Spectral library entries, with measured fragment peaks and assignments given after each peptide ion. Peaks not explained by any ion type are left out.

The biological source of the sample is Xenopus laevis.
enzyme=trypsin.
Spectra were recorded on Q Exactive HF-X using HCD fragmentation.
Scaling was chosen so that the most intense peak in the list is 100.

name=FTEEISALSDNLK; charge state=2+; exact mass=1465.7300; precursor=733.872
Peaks
102.055 | 9 (imm. E) / 120.081 | 57 (imm. F) / 129.102 | 12 (y1-H2O) / 147.113 | 12 (y1) / 213.087 | 8 (int(TE-H2O)) /
221.128 | 39 (a2) / 231.098 | 18 (int(TE)) / 231.113 | 41 (b2-H2O) / 241.082 | 8 (int(EE-H2O)) / 249.123 | 28 (b2) /
259.092 | 24 (int(EE)) / 260.196 | 7 (y2) / 317.108 | 5 (int(SDN)) / 360.138 | 16 (int(TEE)) / 360.155 | 16 (b3-H2O) /
374.239 | 16 (y3) / 378.165 | 12 (b3) / 430.194 | 6 (int(LSDN)) / 479.213 | 6 (a4) / 489.199 | 10 (b4-H2O) /
489.265 | 9 (y4) / 507.208 | 27 (b4) / 576.299 | 29 (y5) / 689.382 | 25 (y6) / 760.418 | 27 (y7) /
847.452 | 100 (y8) / 960.537 | 34 (y9) / 1071.567 | 5 (y10-H2O) / 1089.578 | 19 (y10) / 1218.621 | 23 (y11) /
1319.664 | 5 (y12)
Posterior probability: 99%

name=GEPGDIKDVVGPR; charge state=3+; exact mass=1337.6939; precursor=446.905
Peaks
102.055 | 44 (imm. E) / 159.076 | 83 (a2) / 175.119 | 33 (y1) / 187.071 | 58 (b2) / 270.108 | 100 (int(PGD)) /
329.192 | 59 (y3) / 384.882 | 20 (y11+++) / 428.261 | 56 (y4) / 527.330 | 28 (y5) / 528.293 | 31 (y10++) /
576.821 | 73 (y11++) / 642.354 | 70 (y6) / 770.451 | 43 (y7)
Posterior probability: 99%

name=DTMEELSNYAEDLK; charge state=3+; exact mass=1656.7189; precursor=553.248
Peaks
104.053 | 34 (imm. M) / 129.102 | 44 (y1-H2O) / 130.086 | 17 (y1-NH3) / 136.076 | 100 (imm. Y) / 147.113 | 53 (y1) /
189.087 | 46 (a2) / 199.071 | 16 (b2-H2O) / 217.082 | 26 (b2) / 233.095 | 25 (int(TM)) / 259.092 | 20 (int(EE)) /
260.197 | 64 (y2) / 261.091 | 28 (int(ME)) / 316.114 | 22 (int(AED)) / 330.111 | 23 (b3-H2O) / 375.223 | 14 (y3) /
390.132 | 15 (int(MEE)) / 461.217 | 16 (y8-H2O++) / 486.255 | 21 (y4-H2O) / 504.267 | 29 (y4) / 575.305 | 54 (y5) /
606.206 | 17 (b5) / 738.366 | 30 (y6) / 835.383 | 17 (y7-NH3) / 939.445 | 27 (y8)
Posterior probability: 99%

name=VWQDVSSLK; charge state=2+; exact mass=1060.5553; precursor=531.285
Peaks
101.071 | 17 (imm. Q) / 129.102 | 58 (y1-H2O) / 130.086 | 14 (y1-NH3) / 147.113 | 32 (y1) / 159.092 | 50 (imm. W) /
173.129 | 16 (int(SL-CO)) / 201.123 | 9 (int(SL)) / 244.093 | 10 (int(QD)) / 258.160 | 68 (a2) / 260.197 | 14 (y2) /
286.155 | 39 (b2) / 347.228 | 18 (y3) / 379.705 | 9 (y7-H2O++) / 434.261 | 31 (y4) / 533.329 | 31 (y5) /
648.357 | 52 (y6) / 758.403 | 20 (y7-H2O) / 759.387 | 60 (y7-NH3) / 776.414 | 100 (y7) / 962.493 | 30 (y8)
Posterior probability: 99%

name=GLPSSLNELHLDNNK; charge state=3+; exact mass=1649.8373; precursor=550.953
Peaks
102.055 | 12 (imm. E) / 110.072 | 23 (imm. H) / 129.102 | 51 (y1-H2O) / 130.086 | 13 (y1-NH3) / 143.118 | 100 (a2) /
147.113 | 24 (y1) / 157.097 | 31 (int(PS-CO)) / 167.081 | 9 (int(PS-H2O)) / 171.113 | 17 (b2) / 173.128 | 12 (int(SL-CO)) /
185.092 | 39 (int(PS)) / 201.123 | 8 (int(SL)) / 254.113 | 14 (int(PSS-H2O)) / 272.124 | 9 (int(PSS)) / 370.687 | 11 (y6++) /
375.198 | 15 (y3) / 490.225 | 18 (y4) / 494.251 | 32 (y13+++) / 548.773 | 9 (y9++) / 603.310 | 25 (y5) /
605.313 | 10 (y10++) / 628.294 | 10 (int(PSSLNE)) / 648.831 | 24 (y11++) / 683.835 | 12 (y12-NH3++) / 692.346 | 38 (y12++) /
740.367 | 33 (y6) / 853.451 | 13 (y7) / 1096.538 | 14 (y9)
Posterior probability: 99%

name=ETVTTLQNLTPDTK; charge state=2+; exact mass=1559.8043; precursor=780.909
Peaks
203.103 | 14 (a2) / 213.087 | 40 (b2-H2O) / 231.098 | 20 (b2) / 248.161 | 34 (y2) / 312.155 | 23 (b3-H2O) /
413.202 | 13 (b4-H2O) / 460.240 | 100 (y4) / 561.287 | 29 (y5) / 788.415 | 21 (y7) / 899.446 | 14 (y8-NH3) /
916.477 | 25 (y8) / 1029.559 | 21 (y9) / 1130.607 | 25 (y10) / 1231.651 | 27 (y11)
Posterior probability: 99%